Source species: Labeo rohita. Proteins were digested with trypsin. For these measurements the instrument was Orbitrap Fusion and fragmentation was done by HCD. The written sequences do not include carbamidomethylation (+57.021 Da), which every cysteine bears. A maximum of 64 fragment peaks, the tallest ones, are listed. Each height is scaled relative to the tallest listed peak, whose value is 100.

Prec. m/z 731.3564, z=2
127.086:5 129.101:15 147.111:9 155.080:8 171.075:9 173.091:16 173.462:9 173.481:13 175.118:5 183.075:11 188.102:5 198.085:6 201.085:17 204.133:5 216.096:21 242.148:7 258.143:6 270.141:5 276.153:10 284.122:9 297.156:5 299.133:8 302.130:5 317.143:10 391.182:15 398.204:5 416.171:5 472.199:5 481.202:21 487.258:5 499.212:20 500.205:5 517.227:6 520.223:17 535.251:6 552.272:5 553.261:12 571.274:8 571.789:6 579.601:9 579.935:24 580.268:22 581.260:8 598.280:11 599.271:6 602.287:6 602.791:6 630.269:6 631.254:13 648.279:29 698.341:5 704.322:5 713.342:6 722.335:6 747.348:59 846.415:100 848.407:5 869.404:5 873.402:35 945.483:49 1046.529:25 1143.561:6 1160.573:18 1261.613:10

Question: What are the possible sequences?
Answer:
1) EATNTVVVQEDEK (high)

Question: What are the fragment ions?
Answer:
129.101	y1-18
147.111	y1
173.091	a2
183.075	b2-18
188.102	internal-TN-28
198.085	internal-TN-18
201.085	b2
216.096	internal-TN
258.143	y2-18
276.153	y2
284.122	b3-18
299.133	internal-TNT-18
302.130	b3
317.143	internal-TNT
391.182	y3
416.171	b4
472.199	internal-VQED
499.212	b5-18
517.227	b5
520.223	y4
571.789	y10-18^2
598.280	b6-18
630.269	y5-18
631.254	y5-17
648.279	y5
747.348	y6
846.415	y7
945.483	y8
1046.529	y9
1160.573	y10
1261.613	y11

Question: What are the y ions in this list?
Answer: y1, y2, y3, y4, y5, y6, y7, y8, y9, y10 and y11.

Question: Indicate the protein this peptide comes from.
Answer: Protein disulfide-isomerase (H4Q32_018388, A0ABQ8LC66), residues 538 to 550 (shared; other genes: 1).

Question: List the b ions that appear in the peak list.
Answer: b2, b3, b4 and b5.